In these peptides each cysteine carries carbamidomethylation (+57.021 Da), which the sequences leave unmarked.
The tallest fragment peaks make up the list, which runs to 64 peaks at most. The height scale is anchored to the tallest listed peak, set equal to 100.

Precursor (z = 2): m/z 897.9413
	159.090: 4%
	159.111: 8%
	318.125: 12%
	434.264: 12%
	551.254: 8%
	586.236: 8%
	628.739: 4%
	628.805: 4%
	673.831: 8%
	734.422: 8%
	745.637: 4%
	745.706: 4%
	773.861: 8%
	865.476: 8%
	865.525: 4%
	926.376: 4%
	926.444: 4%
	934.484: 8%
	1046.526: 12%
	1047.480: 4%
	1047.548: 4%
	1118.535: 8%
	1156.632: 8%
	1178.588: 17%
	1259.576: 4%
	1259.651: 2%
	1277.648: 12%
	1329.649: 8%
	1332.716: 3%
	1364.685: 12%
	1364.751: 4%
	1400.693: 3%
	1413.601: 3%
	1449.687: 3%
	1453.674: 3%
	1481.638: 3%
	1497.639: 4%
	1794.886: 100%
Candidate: TSELSVDEKEGWSTVK (probable, 90%)
Modified residues: none | Elemental formula: C77H123N19O30 | Calculated monoisotopic mass: 1793.8683 Da | Share of listed intensity explained: 63% | Backbone bonds with an ion: 7 of 15 | Neutral mass: 1793.868 Da
Peak assignments: 1794.886 precursor, 1178.588 y10, 318.125 b3, 434.264 y4, 1046.526 y9-17, 1277.648 y11, 1364.685 y12, 551.254 b10-17^2, 673.831 y12-18^2, 934.484 y8, 1118.535 b10, 159.090 W immonium, 1259.651 y11-18

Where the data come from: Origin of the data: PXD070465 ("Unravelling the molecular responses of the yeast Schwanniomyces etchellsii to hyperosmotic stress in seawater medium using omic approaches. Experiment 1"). Sample conditions: organism: Schwanniomyces etchellsii; strain: CECT 11406; material: yeast cells. Proteins were cut into peptides with trypsin. The experiment used TripleTOF 6600+ as its mass spectrometer.